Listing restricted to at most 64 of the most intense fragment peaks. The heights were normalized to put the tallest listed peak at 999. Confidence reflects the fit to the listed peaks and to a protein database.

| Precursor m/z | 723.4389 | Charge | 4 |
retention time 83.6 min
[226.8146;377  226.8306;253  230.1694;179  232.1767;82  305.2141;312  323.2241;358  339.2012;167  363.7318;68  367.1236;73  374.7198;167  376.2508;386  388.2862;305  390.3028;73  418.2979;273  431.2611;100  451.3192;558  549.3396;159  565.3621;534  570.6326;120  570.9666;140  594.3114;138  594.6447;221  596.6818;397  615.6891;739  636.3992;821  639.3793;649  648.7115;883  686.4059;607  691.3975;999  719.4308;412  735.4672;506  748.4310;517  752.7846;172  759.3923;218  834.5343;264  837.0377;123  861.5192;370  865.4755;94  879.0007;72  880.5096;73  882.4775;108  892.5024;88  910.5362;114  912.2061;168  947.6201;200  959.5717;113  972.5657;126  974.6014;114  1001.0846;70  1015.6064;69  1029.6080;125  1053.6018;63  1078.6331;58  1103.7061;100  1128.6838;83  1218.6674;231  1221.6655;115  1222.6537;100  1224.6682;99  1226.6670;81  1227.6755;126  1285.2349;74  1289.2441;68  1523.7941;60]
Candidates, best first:
- (tmtpro)-IMQAILEDHK(tmtpro)GVIVVANK(tmtpro): high, 99%
Mods: a TMTpro tag on the N-terminus, a TMTpro tag on K10 and a TMTpro tag on K18 | Calculated mass: 2889.7296 Da | Error: -1.1 ppm | Share of listed intensity explained: 54% | Backbone bonds with an ion: 14 of 17 | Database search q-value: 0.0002
Assigned peaks: y1 at 451.3192, y2 at 565.3621, y3 at 636.3992, y4 at 735.4672, y5 at 834.5343, y6 at 947.6201, y8 at 1103.7061, y10 2+ at 837.0377, y13 2+ at 1015.6064, b1 at 418.2979, b2 at 549.3396, b4 at 748.4310, b5 at 861.5192, b6 at 974.6014, b8 at 1218.6674, b10 3+ at 596.6818, b11 3+ at 615.6891, b12 2+ at 972.5657, b12 3+ at 648.7115, b13 3+ at 686.4059, b14 2+ at 1078.6331, b14 3+ at 719.4308, a1 at 390.3028, whole tag at 305.2141

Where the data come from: Taxon: Bdellovibrio bacteriovorus HD100. Sample details: strain: HD100 and K-12 MG1655; material: cell pellet; genotype: wild type; medium: Ca/HEPES buffer. Peptides were produced with trypsin as the protease. The mass spectrometer was Orbitrap Fusion Lumos.